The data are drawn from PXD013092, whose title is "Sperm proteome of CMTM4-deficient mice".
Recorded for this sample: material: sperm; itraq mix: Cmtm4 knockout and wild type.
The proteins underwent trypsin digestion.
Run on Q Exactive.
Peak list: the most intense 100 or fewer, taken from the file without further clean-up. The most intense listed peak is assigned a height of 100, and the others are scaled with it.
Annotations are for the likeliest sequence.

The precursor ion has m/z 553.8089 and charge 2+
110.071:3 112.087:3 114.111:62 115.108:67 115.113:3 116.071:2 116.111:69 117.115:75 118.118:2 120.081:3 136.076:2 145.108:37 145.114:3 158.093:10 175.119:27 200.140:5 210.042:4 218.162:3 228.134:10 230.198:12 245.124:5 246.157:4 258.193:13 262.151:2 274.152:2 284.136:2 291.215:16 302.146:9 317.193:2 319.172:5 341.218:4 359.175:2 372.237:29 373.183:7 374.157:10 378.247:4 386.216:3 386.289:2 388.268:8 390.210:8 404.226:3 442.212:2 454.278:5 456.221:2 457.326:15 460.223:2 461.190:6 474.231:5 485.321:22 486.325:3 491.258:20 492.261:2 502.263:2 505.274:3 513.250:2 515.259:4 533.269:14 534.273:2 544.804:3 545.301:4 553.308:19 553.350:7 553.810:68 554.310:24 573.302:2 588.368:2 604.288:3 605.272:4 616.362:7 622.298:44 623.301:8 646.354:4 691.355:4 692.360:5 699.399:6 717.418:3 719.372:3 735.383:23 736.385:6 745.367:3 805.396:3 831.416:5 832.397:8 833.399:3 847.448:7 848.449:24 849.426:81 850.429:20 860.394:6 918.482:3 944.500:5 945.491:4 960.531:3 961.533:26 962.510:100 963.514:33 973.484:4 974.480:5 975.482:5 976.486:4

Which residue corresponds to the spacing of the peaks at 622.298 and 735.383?
Measured gap 113.085 versus residue mass 113.084: a match to leucine or isoleucine (L/I).

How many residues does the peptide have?
A total of 9 residues.

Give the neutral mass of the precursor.
M = (m/z − 1.00728) × 2 = 1105.603 Da.

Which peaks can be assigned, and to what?
- y1 +R, 175.119
- y2 +S, 262.151
- y3 +G, 319.172
- y4 +A, 390.210
- y5 +T, 491.258
- y6 +M, 622.298
- y7 +I, 735.383
- y8 +N, 849.426
- b1 +(+144.10)-L, 258.193
- b2 +N, 372.237
- b3 +I, 485.321
- b4 +M, 616.362
- y1-NH3, 158.093
- y2-NH3, 245.124
- y3-NH3, 302.146
- y4-NH3, 373.183
- y5-NH3, 474.231
- y6-H2O, 604.288
- y6-NH3, 605.272
- y8-H2O, 831.416
- y8-NH3, 832.397
- b5-H2O, 699.399
- a1, 230.198
- a3, 457.326
- a4, 588.368
- p-H2O^2, 544.804
- p-NH3^2, 545.301
- p^2, 553.810
- internal NI-CO, 200.140
- internal NI, 228.134
- internal NIM, 359.175
- internal NIMT, 460.223
- imm. R-NH3, 112.087
- whole tag, 145.108
- reporter, 114.111
- reporter, 115.108
- reporter, 115.113
- reporter, 116.111
- reporter, 117.115
- reporter isotope, 118.118
- b3 isotope, 486.325
- y5 isotope, 492.261
- p^2 isotope, 554.310
- y6 isotope, 623.301
- y7 isotope, 736.385
- y8-NH3 isotope, 833.399
- y8 isotope, 850.429

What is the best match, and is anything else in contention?
(+144.10)-LNIMTAGSR (confidence 99%)

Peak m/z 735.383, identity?
The peak at m/z 735.383 is y7: the last 7 residues (IMTAGSR), charge 1+.